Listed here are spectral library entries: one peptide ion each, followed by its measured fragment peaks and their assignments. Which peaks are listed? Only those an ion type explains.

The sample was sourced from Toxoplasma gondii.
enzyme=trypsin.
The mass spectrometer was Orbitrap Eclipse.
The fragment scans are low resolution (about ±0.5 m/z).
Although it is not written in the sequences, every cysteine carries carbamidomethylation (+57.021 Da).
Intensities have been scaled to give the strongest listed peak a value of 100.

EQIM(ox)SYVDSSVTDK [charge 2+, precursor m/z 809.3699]
129.02 31 y1-H2O
146.98 15 y1
239.99 32 b2-H2O
258.12 61 b2
262.13 25 y2
353.17 47 b3-H2O
363.24 56 y3
364.32 18 y3 iso1
371.31 18 b3
462.20 21 y4
500.39 32 b4-H2O
624.33 16 y11(2+)
636.42 62 y6
637.49 21 y6 iso1
733.31 16 y7-H2O
751.34 88 y7
850.43 99 y8
851.51 25 y8 iso1
1013.51 22 y9
1100.68 100 y10
1101.71 42 y10 iso1
1247.70 71 y11
1360.62 25 y12
Match probability: 99%

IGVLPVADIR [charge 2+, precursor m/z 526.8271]
143.14 9 a2
171.08 20 b2
175.21 22 y1
270.21 47 b3
288.22 34 y2
335.74 28 y6(2+)
355.24 13 a4
383.25 14 b4
385.30 10 y3-H2O
474.29 9 y4
573.37 10 y5
670.48 100 y6
671.47 32 y6 iso1
783.58 16 y7
939.69 13 y9
Match probability: 99%

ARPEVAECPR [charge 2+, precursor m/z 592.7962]
175.14 9 y1
211.16 68 b2-NH3
228.21 42 b2
255.18 25 y2-NH3
272.27 8 y2
415.22 6 y3-NH3
426.32 3 a4
432.22 19 y3
433.28 3 y3 iso1
454.33 10 b4
455.30 3 b4 iso1
479.25 29 y8(2+)
553.38 4 b5
557.49 4 y9(2+)
561.35 5 y4
624.39 6 b6
625.47 3 b6 iso1
632.33 13 y5
633.39 4 y5 iso1
731.48 23 y6
732.51 6 y6 iso1
753.49 25 b7
754.47 9 b7 iso1
860.51 6 y7
885.50 7 a8
913.50 17 b8
914.51 7 b8 iso1
940.56 3 y8-NH3
957.59 100 y8
958.55 49 y8 iso1
1010.59 3 b9
Match probability: 99%

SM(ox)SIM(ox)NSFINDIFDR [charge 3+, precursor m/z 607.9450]
120.10 92 imm F
175.18 48 y1
235.13 25 b2
383.28 29 b7-H2O(2+)
392.14 27 b7(2+)
417.32 21 b4-H2O
435.26 18 b4
437.30 45 y3
550.35 52 y4
551.51 20 y4 iso1
564.27 26 b5-H2O or y9(2+)
582.39 27 b5
665.42 39 y5
762.47 27 y6-NH3
765.40 31 b7-H2O
779.49 100 y6
780.50 49 y6 iso1
783.47 24 b7
892.50 61 y7
893.53 31 y7 iso1
930.50 19 b8
1039.64 33 y8
Match probability: 99%

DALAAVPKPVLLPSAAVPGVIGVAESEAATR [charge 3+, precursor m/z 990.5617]
300.21 7 b3
371.22 5 b4
442.31 19 b5
443.29 5 b5 iso1
513.44 5 a6
523.36 5 b6-H2O
541.32 19 b6
542.37 5 b6 iso1
634.43 9 y6
643.52 6 b13(2+)
679.07 30 y14(2+)
713.61 9 b15-H2O(2+)
758.31 6 b16(2+)
763.42 7 y7
834.54 16 y8
835.47 8 y8 iso1
933.62 7 y9
1103.71 19 y11
1104.72 9 y11 iso1
1188.88 36 b12
1189.83 27 b12 iso1
1356.91 100 y14
1357.88 71 y14 iso1
1455.88 7 y15
1614.19 7 b17
Match probability: 99%

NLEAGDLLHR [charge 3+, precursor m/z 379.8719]
86.06 100 imm L/I
110.09 17 imm H
158.11 6 y1-NH3
175.15 49 y1
200.21 36 a2
211.15 9 b2-NH3
213.33 7 y3(2+)
228.18 9 b2
269.72 12 y4(2+)
294.16 7 y2-H2O
295.23 7 y2-NH3
312.22 49 y2
327.32 12 y5(2+)
391.42 8 y7(2+)
425.32 47 y3
426.27 12 y3 iso1
538.35 23 y4
539.42 8 y4 iso1
653.45 9 y5
710.44 19 y6
711.46 10 y6 iso1
781.47 6 y7
Match probability: 99%